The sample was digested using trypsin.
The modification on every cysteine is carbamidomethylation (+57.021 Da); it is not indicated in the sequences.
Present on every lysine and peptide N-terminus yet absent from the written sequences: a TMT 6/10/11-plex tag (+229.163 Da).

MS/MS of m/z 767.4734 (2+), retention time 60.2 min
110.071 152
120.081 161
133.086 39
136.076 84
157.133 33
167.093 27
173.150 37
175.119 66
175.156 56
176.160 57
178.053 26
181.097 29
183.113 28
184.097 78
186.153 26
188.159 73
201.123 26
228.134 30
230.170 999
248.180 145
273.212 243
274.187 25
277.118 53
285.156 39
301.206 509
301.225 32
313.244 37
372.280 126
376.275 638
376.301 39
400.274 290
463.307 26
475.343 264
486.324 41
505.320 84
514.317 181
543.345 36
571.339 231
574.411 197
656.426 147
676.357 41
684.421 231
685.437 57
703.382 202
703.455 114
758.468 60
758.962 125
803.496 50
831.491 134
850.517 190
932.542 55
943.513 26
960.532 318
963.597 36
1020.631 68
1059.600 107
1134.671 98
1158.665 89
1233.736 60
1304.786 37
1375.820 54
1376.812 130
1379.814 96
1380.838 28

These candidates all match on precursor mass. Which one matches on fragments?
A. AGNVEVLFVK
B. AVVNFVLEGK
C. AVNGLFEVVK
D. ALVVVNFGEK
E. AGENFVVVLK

C - AVNGLFEVVK. Count of matched b and y ions: 8 for A, 6 for B, 18 for C, 5 for D and 4 for E.

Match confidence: 0.99
Fragment annotation:
* 230.17 = cleaved tag
* 376.28 = y(1)
* 301.21 = b(1)
* 960.53 = b(7)
* 400.27 = b(2)
* 475.34 = y(2)
* 273.21 = a(1)
* 571.34 = b(4)
* 684.42 = b(5)
* 574.41 = y(3)
* 850.52 = y(5)
* 514.32 = b(3)
* 120.08 = immonium F
* 656.43 = a(5)
* 831.49 = b(6)
* 372.28 = a(2)
* 758.96 = precursor-NH3^2
* 703.46 = y(4)
* 1059.60 = b(8)
* 1134.67 = y(8)
* 1158.67 = b(9)
* 1020.63 = y(7)
* 758.47 = precursor-H2O^2
* 1233.74 = y(9)
* 685.44 = y(4)-H2O
* 932.54 = a(7)
* 277.12 = FE internal
* 803.50 = a(6)
* 486.32 = a(3)
* 285.16 = NGL internal
* 543.35 = a(4)
* 963.60 = y(6)
* 943.51 = b(7)-NH3